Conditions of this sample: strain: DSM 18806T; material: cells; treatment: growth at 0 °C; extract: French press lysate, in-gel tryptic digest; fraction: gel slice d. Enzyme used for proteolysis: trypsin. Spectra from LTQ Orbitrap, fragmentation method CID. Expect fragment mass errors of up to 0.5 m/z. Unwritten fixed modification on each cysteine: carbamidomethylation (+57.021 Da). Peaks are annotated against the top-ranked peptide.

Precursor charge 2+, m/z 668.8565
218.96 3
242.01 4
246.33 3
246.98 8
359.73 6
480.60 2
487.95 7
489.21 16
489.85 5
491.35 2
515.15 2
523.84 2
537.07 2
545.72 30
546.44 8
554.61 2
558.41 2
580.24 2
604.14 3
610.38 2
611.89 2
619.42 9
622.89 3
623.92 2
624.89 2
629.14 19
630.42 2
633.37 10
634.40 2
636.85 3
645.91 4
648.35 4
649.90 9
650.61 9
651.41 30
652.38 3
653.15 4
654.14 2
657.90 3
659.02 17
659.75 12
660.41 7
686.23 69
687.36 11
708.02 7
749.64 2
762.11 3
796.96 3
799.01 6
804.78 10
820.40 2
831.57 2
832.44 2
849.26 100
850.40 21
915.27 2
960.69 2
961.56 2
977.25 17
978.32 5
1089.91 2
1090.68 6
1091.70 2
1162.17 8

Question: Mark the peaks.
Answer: 218.96 is a2 | 246.98 is b2 | 489.21 is y8++ | 545.72 is y9++ | 619.42 is y10++ | 629.14 is y5 | 633.37 is b5-H2O | 634.40 is b5-H2O isotope | 651.41 is b5 | 652.38 is b5 isotope | 659.75 is precursor-H2O++ | 686.23 is y6 | 687.36 is y6 isotope | 849.26 is y7 | 850.40 is y7 isotope | 977.25 is y8 | 978.32 is y8 isotope

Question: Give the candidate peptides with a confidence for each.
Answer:
- VFLKYGPNNER [very high, 99%]